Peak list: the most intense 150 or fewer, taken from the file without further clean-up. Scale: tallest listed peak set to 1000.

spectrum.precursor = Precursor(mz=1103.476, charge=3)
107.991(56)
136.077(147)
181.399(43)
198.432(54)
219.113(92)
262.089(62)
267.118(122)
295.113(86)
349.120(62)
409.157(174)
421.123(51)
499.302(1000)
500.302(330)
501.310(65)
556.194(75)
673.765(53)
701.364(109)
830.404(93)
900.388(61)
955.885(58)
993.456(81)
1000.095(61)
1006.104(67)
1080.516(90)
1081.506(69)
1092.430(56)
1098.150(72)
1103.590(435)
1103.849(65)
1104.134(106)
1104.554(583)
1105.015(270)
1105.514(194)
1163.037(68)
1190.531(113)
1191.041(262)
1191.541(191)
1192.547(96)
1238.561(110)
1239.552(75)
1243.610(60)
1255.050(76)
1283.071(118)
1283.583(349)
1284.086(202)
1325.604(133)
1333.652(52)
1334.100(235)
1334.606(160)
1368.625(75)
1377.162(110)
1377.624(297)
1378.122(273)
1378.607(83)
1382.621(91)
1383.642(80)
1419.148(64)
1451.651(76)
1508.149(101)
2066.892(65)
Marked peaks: y4 = 499.302, y6 +SD = 701.364, y7 +E = 830.404, y8 +Y = 993.456, y9 +S = 1080.516, y11 +GT = 1238.561, y12 +S = 1325.604, y13 +G = 1382.621, y22^2+ = 1190.531, y24^2+ +GQ = 1283.071, b2 +YM = 295.113, b3 +N = 409.157, b4 +M[Oxidation] = 556.194, y26-NH3^2+ = 1368.625, a2 = 267.118, internal-NM[Oxidation] = 262.089, internal-NM[Oxidation]S = 349.120, Imm-Y = 136.077, y4 iso1 = 500.302, y4 iso2 = 501.310, y22^2+ iso1 = 1191.041, y22^2+ iso2 = 1191.541, y24^2+ iso1 = 1283.583, y24^2+ iso2 = 1284.086
ID: YMNM[Oxidation]STGQGDSRGPWNQGSGTSYESDPNLR (confidence 90%)
Molecular formula: C135H202N42O52S2
Bond coverage: 13 of 29
Measured neutral mass: 3307.406 Da

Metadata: Derived from Acididesulfobacillus acetoxydans. Recorded for this sample: strain: DSM 29876; material: cells; medium: anoxic basal medium with glycerol and yeast extract; time: mid-exponential phase; treatment: nitrate as electron acceptor (20 mM nitrate). Digestion protease: trypsin. The peptide ions were fragmented by HCD; the mass spectrometer was Orbitrap Exploris 480.